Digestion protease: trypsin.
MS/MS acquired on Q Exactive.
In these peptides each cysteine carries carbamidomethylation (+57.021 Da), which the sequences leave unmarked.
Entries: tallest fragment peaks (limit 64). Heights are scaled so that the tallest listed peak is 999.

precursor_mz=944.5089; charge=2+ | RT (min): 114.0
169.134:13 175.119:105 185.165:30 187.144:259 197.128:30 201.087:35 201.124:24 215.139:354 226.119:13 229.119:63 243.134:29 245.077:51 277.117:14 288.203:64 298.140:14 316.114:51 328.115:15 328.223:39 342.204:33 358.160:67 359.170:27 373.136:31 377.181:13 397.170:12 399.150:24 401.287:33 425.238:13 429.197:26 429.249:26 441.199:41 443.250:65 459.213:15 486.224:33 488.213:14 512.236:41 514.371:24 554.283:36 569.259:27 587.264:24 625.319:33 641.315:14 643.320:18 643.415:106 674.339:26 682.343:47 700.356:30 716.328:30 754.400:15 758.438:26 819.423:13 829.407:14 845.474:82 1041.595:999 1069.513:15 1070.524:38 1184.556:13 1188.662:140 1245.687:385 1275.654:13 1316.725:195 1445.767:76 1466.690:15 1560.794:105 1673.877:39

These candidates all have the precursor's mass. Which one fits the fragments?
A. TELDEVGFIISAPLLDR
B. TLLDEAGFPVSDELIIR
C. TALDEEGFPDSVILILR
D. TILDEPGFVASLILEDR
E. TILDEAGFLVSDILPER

Select B (TLLDEAGFPVSDELIIR). Tally of matched b and y ions: 3 for A, 18 for B, 4 for C, 10 for D and 13 for E.

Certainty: 99%
Peak labels: 175.119 y1, 187.144 a2, 197.128 b2-H2O, 201.087 EA internal, 201.124 LD-CO internal, 215.139 b2, 229.119 LD internal, 243.134 EL internal, 245.077 DE internal, 288.203 y2, 316.114 DEA internal, 328.223 b3, 342.204 LLD internal, 358.160 LDE internal, 373.136 DEAG internal, 401.287 y3, 425.238 b4-H2O, 429.197 LDEA internal, 443.250 b4, 514.371 y4, 554.283 b5-H2O, 625.319 b6-H2O, 641.315 PVSDEL internal, 643.415 y5, 682.343 b7-H2O, 700.356 b7, 758.438 y6, 829.407 b8-H2O, 845.474 y7, 1041.595 y9, 1188.662 y10, 1245.687 y11, 1316.725 y12, 1445.767 y13, 1560.794 y14, 1673.877 y15